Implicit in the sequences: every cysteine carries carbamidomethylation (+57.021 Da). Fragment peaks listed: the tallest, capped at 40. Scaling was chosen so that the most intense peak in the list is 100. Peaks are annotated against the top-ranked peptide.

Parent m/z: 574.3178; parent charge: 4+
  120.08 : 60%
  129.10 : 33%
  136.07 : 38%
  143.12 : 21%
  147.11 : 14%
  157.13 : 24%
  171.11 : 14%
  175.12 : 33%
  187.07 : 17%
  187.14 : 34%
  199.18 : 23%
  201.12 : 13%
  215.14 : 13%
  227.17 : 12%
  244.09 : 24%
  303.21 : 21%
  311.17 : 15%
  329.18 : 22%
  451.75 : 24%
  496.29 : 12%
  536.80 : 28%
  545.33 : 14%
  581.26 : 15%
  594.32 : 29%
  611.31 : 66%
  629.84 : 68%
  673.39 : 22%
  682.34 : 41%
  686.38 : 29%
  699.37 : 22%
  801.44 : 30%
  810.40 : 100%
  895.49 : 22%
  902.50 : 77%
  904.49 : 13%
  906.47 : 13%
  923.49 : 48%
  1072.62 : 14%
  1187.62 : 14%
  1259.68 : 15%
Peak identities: y1 = 175.12 | y2 = 303.21 | y4 = 545.33 | y5 = 673.39 | y6 = 801.44 | y7 = 902.50 | y7++ = 451.75 | y9 = 1072.62 | y9++ = 536.80 | y10 = 1187.62 | y10++ = 594.32 | y11++ = 629.84 | y12++ = 686.38 | b4 = 496.29 | b5 = 611.31 | b6 = 682.34 | b7 = 810.40 | b8 = 923.49 | b8-NH3 = 906.47 | a8 = 895.49 | int. GI-CO = 143.12 | int. GI = 171.11 | int. DA = 187.07 | int. IT-CO = 187.14 | int. LI-CO = 199.18 | int. IT = 215.14 | int. LI = 227.17 | int. ADG = 244.09
Top hit: RPELDAQLIADGITQQLEKR [secure, 99%]
Chemical formula: C98H168N30O33
Error: +1.3 ppm
Matched intensity: 75%
Cleavages seen: 14 of 19
Precursor neutral mass: 2293.242 Da
Order not fixed by the main ion series: R1-L4, G12-I13, L17-E18

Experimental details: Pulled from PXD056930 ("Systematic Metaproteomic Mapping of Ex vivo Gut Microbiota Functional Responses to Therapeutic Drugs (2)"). Sample conditions: organism: human gut metagenome; material: feces (ex vivo cultured gut microbiota). Proteolytic enzyme: trypsin. Recorded with HCD fragmentation (instrument: Orbitrap Exploris 480).